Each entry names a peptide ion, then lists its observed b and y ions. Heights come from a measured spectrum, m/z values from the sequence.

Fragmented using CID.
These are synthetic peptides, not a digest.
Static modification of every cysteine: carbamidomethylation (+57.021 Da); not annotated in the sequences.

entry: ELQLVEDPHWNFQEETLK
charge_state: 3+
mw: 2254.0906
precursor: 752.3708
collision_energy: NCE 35
(836.884,1000) <y13^2>
(714.849,663) <y11^2>
(886.418,591) <y14^2>
(942.960,365) <y15^2>
(827.415,153) <b7>
(772.362,131) <y12^2>
(1006.989,100) <y16^2>
(583.345,67) <b5>
(666.323,61) <y10^2>
(712.388,43) <b6>
(371.193,33) <b3>
(484.277,30) <b4>
(1008.500,25) <y8>
(998.458,19) <b16^2>
(883.413,14) <b14^2>
(681.328,10) <b11^2>
(624.306,8) <b10^2>
(818.891,7) <b13^2>
(619.330,7) <y5>
(597.793,7) <y9^2>
(1063.531,6) <y17^2>
(747.388,6) <y6>
(894.457,6) <y7>
(490.287,5) <y4>
(1194.579,5) <y9>
(243.134,5) <b2>
(531.267,5) <b9^2>
(310.169,4) <y5^2>
(361.245,4) <y3>
(374.198,3) <y6^2>
(1331.638,2) <y10>
(504.753,2) <y8^2>
(1247.605,2) <b10>
(447.732,2) <y7^2>
(260.197,1) <y2>
(1428.691,1) <y11>
(1508.717,1) <b12>
(1061.526,1) <b9>
(1636.775,1) <b13>

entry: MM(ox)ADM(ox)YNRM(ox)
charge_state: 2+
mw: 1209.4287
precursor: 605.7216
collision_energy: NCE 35
(932.360,1000) <y7>
(861.323,266) <y6>
(523.199,260) <b8^2>
(279.083,249) <b2>
(540.201,220) <y8^2>
(746.296,201) <y5>
(436.197,184) <y3>
(322.154,154) <y2>
(465.147,138) <b4>
(599.261,138) <y4>
(1045.390,125) <b8>
(350.120,106) <b3>
(889.289,85) <b7>
(775.246,63) <b6>
(466.684,39) <y7^2>
(1079.396,31) <y8>
(612.183,15) <b5>
(373.652,9) <y5^2>
(431.165,3) <y6^2>
(300.134,1) <y4^2>
(166.053,1) <y1>

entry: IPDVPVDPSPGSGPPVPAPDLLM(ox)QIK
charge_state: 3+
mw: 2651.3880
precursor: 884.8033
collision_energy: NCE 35
(1141.629,1000) <y10>
(571.318,638) <y10^2>
(717.905,573) <y13^2>
(866.969,473) <y17^2>
(736.388,271) <b7>
(973.539,256) <y8>
(1218.600,245) <b13>
(487.273,244) <y8^2>
(1511.774,217) <b16>
(920.472,214) <b9>
(621.361,188) <b6>
(425.239,156) <b4>
(746.416,154) <y14^2>
(1114.585,149) <y22^2>
(876.486,126) <y7>
(1161.579,120) <b12>
(959.011,74) <y19^2>
(761.459,53) <y6>
(789.932,51) <y15^2>
(1044.576,46) <y9>
(1074.547,43) <b11>
(535.291,43) <y4>
(648.375,41) <y5>
(1337.750,36) <y12>
(1221.633,35) <y24^2>
(326.171,27) <b3>
(1240.697,26) <y11>
(1066.059,25) <y21^2>
(522.292,25) <b5>
(522.792,25) <y9^2>
(910.485,24) <y18^2>
(833.440,22) <b8>
(1679.864,21) <b18>
(669.378,21) <y12^2>
(1315.653,18) <b14>
(1434.802,14) <y13>
(381.233,13) <y6^2>
(388.255,13) <y3>
(1491.824,8) <y14>
(268.149,6) <y4^2>
(1608.827,6) <b17>
(1412.706,3) <b15>
(1578.856,2) <y15>
(260.197,2) <y2>
(1917.015,1) <y19>
(1635.877,1) <y16>

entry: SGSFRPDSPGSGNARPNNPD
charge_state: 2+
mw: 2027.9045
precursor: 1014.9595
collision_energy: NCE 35
(747.342,1000) <b7>
(1282.577,825) <y13>
(1195.545,112) <y12>
(1098.492,99) <y11>
(1494.657,96) <y15>
(899.914,86) <b18^2>
(535.262,78) <b5>
(737.345,78) <b15^2>
(834.374,64) <b8>
(948.441,55) <b19^2>
(842.893,49) <b17^2>
(1246.545,30) <b13>
(988.448,25) <b10>
(783.374,24) <y7>
(556.236,22) <y5>
(942.933,21) <y18^2>
(954.439,18) <y9>
(712.337,18) <y6>
(1317.582,15) <b14>
(971.444,13) <y19^2>
(1041.471,11) <y10>
(1473.683,11) <b15>
(931.427,10) <b9>
(785.871,9) <b16^2>
(1075.480,9) <b11>
(825.883,9) <y16^2>
(1132.502,8) <b12>
(897.417,8) <y8>
(632.315,7) <b6>
(598.276,6) <y12^2>
(538.244,6) <b11^2>
(699.306,5) <y14^2>
(659.295,5) <b14^2>
(1397.604,4) <y14>
(623.776,4) <b13^2>
(641.792,3) <y13^2>
(379.161,3) <b4>
(345.140,2) <y3>
(521.239,2) <y10^2>
(1650.758,1) <y16>
(459.183,1) <y4>
(1684.779,1) <b17>
(1570.736,1) <b16>
(549.750,1) <y11^2>

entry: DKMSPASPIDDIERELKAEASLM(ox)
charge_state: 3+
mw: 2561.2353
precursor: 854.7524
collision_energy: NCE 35
(1051.028,1000) <y19^2>
(1094.544,674) <y20^2>
(1160.064,635) <y21^2>
(1199.102,171) <b22^2>
(1042.487,136) <b10>
(923.467,121) <y16^2>
(1002.501,116) <y18^2>
(1063.525,96) <b19^2>
(966.983,96) <y17^2>
(703.371,94) <y12^2>
(462.202,94) <b4>
(899.438,91) <b16^2>
(760.885,81) <y13^2>
(1142.560,74) <b21^2>
(963.485,67) <b17^2>
(375.170,66) <b3>
(1099.044,66) <b20^2>
(765.381,53) <y7>
(1157.514,48) <b11>
(637.286,47) <y6>
(999.004,39) <b18^2>
(717.324,34) <b7>
(582.308,32) <y10^2>
(842.896,29) <b15^2>
(818.398,26) <y14^2>
(437.206,22) <y4>
(878.465,21) <y8>
(566.249,20) <y5>
(1163.609,18) <y10>
(814.376,16) <b8>
(630.292,16) <b6>
(700.324,16) <b13^2>
(1520.762,16) <y13>
(279.137,15) <y2>
(1007.508,15) <y9>
(1405.736,14) <y12>
(383.194,12) <y7^2>
(366.169,11) <y3>
(927.460,10) <b9>
(244.129,10) <b2>
(1399.641,9) <b13>
(1555.742,7) <b14>
(1270.598,7) <b12>
(579.261,6) <b11^2>
(464.234,6) <b9^2>
(280.131,6) <b5^2>
(874.940,5) <y15^2>
(559.254,5) <b5>
(359.165,5) <b7^2>
(504.258,4) <y9^2>
(1292.651,4) <y11>
(521.747,4) <b10^2>
(1684.785,3) <b15>
(1635.789,3) <y14>
(1845.926,2) <y16>
(1797.869,2) <b16>

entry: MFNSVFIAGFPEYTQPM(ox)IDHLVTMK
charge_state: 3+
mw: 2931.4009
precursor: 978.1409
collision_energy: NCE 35
(910.449,1000) <b8>
(1114.539,109) <b10>
(1200.612,93) <y10>
(1328.135,90) <b23^2>
(579.260,86) <b5>
(967.471,67) <b9>
(839.412,60) <b7>
(726.328,48) <b6>
(1228.077,48) <b21^2>
(1328.670,45) <y11>
(796.894,28) <y13^2>
(393.159,24) <b3>
(480.191,24) <b4>
(1429.718,15) <y12>
(600.809,13) <y10^2>
(1818.876,10) <y15>
(1103.559,9) <y9>
(715.363,9) <y12^2>
(1393.655,7) <b24^2>
(728.412,7) <y6>
(552.283,6) <y9^2>
(843.439,5) <y7>
(1171.535,5) <b20^2>
(1592.781,5) <y13>
(1732.804,4) <b15>
(1211.592,4) <b11>
(1503.698,3) <b13>
(1340.634,3) <b12>
(591.353,3) <y5>
(279.116,2) <b2>
(478.269,2) <y4>
(1721.824,2) <y14>
(379.201,1) <y3>
(1976.892,1) <b17>
(296.180,1) <y5^2>

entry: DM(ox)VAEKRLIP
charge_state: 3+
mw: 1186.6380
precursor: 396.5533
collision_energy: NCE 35
(536.795,1000) <b9^2>
(536.813,1000) <y9^2>
(463.295,512) <y8^2>
(263.070,147) <b2>
(413.761,128) <y7^2>
(378.242,112) <y6^2>
(313.721,95) <y5^2>
(116.071,74) <y1>
(362.138,70) <b3>
(480.253,45) <b8^2>
(433.175,28) <b4>
(562.218,24) <b5>
(498.340,23) <y4>
(342.239,14) <y3>
(229.155,12) <y2>
(423.711,7) <b7^2>
(626.435,3) <y5>
(959.498,1) <b8>
(925.583,1) <y8>
(846.414,1) <b7>
(755.477,1) <y6>

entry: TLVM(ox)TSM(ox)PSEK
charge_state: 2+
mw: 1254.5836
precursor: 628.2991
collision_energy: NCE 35
(521.233,1000) <y9^2>
(942.391,434) <y8>
(460.240,426) <y4>
(795.355,317) <y7>
(796.358,225) <b7>
(1041.459,220) <y9>
(694.308,180) <y6>
(461.243,146) <b4>
(215.139,101) <b2>
(607.276,79) <y5>
(314.207,77) <b3>
(1109.485,53) <b10>
(471.699,47) <y8^2>
(562.291,46) <b5>
(577.775,40) <y10^2>
(649.323,18) <b6>
(980.443,9) <b9>
(276.155,9) <y2>
(363.187,9) <y3>
(893.411,4) <b8>
(398.181,2) <y7^2>
(1154.543,1) <y10>
(304.141,1) <y5^2>